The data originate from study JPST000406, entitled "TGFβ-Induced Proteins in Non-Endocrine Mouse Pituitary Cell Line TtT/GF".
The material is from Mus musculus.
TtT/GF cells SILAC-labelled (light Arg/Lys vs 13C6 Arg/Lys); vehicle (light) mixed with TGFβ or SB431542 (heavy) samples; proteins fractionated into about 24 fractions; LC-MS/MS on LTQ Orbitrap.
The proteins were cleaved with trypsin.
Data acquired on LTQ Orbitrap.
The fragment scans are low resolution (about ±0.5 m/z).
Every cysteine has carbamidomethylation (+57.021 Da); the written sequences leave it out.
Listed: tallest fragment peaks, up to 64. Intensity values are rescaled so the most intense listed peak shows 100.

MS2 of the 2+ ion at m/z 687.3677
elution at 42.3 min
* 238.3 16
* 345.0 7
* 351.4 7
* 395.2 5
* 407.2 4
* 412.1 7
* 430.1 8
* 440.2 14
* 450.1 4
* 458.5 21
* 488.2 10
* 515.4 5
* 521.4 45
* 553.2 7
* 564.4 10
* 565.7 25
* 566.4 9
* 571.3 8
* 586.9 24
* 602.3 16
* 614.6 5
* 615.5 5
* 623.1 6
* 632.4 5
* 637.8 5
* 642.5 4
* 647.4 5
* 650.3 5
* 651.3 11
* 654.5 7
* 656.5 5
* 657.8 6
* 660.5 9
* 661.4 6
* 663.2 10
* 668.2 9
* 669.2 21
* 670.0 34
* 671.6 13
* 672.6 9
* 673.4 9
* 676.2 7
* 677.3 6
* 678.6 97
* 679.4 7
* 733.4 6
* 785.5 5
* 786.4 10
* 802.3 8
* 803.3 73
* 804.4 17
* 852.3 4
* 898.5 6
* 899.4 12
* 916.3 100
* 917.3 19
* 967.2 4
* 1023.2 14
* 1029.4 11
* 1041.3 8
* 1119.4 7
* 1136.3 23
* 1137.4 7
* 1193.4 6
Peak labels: 238.3 y2, 488.2 y4, 602.3 y5, 803.3 y7, 916.3 y8, 1029.4 y9, 515.4 y9++, 565.7 y10++, 345.0 b4, 571.3 b6, 1023.2 b10, 1136.3 b11, 1193.4 b12, 898.5 y8-H2O, 899.4 y8-NH3, 440.2 b5-H2O, 553.2 b6-H2O, 668.2 b7-NH3, 1119.4 b11-NH3, 430.1 a5, 678.6 precursor-H2O++, 804.4 y7 M+1, 917.3 y8 M+1, 1137.4 b11 M+1
ID: AGDTILNSNHIGR[+6.0201]
Confidence in the match: 99%
Molecular formula: C50[13C]6H94N20O20
Explained intensity: 58%
Bonds covered: 9 of 12
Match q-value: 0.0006
Taxon: Mus musculus
Order taken from the database: A1-D3, N7-S8